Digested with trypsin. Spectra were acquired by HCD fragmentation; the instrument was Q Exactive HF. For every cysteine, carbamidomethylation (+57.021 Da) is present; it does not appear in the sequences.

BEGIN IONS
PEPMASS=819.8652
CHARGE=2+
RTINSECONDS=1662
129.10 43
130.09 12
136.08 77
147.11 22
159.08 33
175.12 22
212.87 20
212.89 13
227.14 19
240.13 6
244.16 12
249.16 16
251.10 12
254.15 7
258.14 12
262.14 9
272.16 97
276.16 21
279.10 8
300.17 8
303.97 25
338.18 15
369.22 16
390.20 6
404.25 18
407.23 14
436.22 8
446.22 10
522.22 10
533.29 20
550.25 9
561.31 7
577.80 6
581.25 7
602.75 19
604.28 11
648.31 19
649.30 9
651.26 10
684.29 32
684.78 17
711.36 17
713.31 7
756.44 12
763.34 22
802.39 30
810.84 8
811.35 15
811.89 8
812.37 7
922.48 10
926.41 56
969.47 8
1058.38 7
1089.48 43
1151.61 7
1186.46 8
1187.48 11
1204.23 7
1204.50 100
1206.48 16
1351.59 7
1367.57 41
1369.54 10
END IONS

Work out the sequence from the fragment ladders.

The neutral mass of the precursor (m/z 819.8652, 2+) is 1637.716 Da.

Series: y; read from: C-terminus; start: water plus a proton (19.018):
y1 147.11: +128.09 = K
y3 404.25: +257.14 = possibly E + K, or R + T
y4 533.29: +129.04 = E
y5 648.31: +115.02 = D
y6 763.34: +115.03 = D
y7 926.41: +163.07 = Y
y8 1089.48: +163.07 = Y
y9 1204.50: +115.02 = a gap consistent with D
y10 1367.57: +163.07 = Y
The last y ion falls 271.15 short of MH+, which corresponds to residues not identified by this step

b series, read from the N-terminus, starting from a proton (1.007):
b2 159.08: +158.07 = possibly A + S, or G + T
b3 272.16: +113.08 = L/I
b5 550.25: +278.09 = possibly D + Y, or F + M, or M + M(+15.99)
b6 713.31: +163.06 = Y

These steps get as far as <gap 158.07>LY<gap 115.02>YYDDE<gap 257.14>K, leaving the gaps open. Any L could be I.

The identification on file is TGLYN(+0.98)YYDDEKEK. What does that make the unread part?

TG weighs 158.069, for the gap of 158.07.
N(+0.98) weighs 115.027, for the gap of 115.02.
KE weighs 257.138, for the gap of 257.14.
Peptide mass: 1637.710 Da (calculated).

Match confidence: 99%
Assignments:
  129.10 y1-H2O
  130.09 y1-NH3
  136.08 imm(Y)
  147.11 y1
  159.08 b2
  244.16 a3
  251.10 internal YN(+0.98)-CO
  254.15 b3-H2O
  258.14 y2-H2O
  272.16 b3
  279.10 internal YN(+0.98)
  404.25 y3
  533.29 y4
  550.25 b5
  602.75 y9^2
  648.31 y5
  684.29 y10^2
  713.31 b6
  763.34 y6
  810.84 precursor-H2O^2
  811.35 precursor-NH3^2
  926.41 y7
  1089.48 y8
  1187.48 y9-NH3
  1204.50 y9
  1367.57 y10